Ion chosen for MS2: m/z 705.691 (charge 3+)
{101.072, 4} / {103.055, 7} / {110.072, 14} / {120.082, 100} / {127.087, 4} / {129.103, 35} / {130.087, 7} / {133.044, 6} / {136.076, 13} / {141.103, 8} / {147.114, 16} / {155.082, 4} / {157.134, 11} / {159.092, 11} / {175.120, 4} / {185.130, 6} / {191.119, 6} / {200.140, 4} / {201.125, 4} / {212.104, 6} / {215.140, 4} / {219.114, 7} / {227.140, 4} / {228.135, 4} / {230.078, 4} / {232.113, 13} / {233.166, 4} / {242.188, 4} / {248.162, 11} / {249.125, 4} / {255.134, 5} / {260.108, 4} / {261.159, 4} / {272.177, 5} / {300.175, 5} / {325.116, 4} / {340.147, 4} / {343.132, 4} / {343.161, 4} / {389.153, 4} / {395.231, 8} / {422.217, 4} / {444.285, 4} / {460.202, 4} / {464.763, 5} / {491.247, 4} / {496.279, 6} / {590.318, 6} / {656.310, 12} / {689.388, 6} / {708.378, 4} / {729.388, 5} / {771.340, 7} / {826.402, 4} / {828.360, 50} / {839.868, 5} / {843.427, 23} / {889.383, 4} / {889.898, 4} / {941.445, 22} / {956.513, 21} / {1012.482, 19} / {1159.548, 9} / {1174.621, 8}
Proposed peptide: LKVDGTDNIFALGDC[Carbamidomethyl]TFTK
Probability: 99%
Theoretical neutral mass: 2114.0354 Da
Matched intensity: 71%
Bonds covered: 13 of 18
From protein: NADH:ubiquinone reductase (non-electrogenic) (NDE1, Q5AEC9)
Organism: Candida albicans
Order not shown by the fragments: L1-K2, V3-D7
Interpreted peaks: {"120.082": "imm(F)", "828.360": "y7", "129.103": "y1-H2O", "843.427": "b8", "941.445": "y8", "956.513": "b9", "1012.482": "y9", "147.114": "y1", "656.310": "y5", "248.162": "y2", "157.134": "internal AL-CO", "1159.548": "y10", "395.231": "y3", "1174.621": "b11", "130.087": "y1-NH3", "219.114": "internal FA", "771.340": "y6", "133.044": "imm(C(cam))", "191.119": "internal FA-CO", "185.130": "internal AL", "496.279": "y4", "729.388": "b7", "242.188": "b2", "343.161": "internal DNI", "261.159": "internal IF", "422.217": "b8^2", "249.125": "internal TF", "233.166": "internal IF-CO", "826.402": "b8-NH3", "230.078": "internal DN", "228.135": "internal NI", "200.140": "internal NI-CO"}

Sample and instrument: The sample was taken from Candida albicans. Proteolysis was carried out with trypsin. Fragmentation: HCD; instrument: LTQ Orbitrap Elite.